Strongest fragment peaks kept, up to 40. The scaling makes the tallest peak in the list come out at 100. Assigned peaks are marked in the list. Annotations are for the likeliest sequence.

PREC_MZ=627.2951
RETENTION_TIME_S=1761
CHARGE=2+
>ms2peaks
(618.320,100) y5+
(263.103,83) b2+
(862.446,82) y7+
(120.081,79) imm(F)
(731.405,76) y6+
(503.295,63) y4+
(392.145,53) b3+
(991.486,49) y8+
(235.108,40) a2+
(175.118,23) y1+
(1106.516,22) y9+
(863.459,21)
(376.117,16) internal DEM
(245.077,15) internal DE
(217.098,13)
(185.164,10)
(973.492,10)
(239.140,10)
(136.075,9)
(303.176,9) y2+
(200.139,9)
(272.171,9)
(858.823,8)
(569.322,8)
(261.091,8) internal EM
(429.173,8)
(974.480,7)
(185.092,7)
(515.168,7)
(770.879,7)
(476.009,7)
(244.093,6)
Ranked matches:
1. FDEMIDTVQR (0.99)
Formula: C53H84N14O19S | Calculated monoisotopic mass: 1252.5758 Da | Precursor error: -0.1 ppm | Cleavages seen: 8 of 9 | Precursor neutral mass: 1252.576 Da | Order not shown by the fragments: T7-V8

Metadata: Digest: trypsin. Spectra were acquired by HCD fragmentation; the instrument was Q Exactive HF.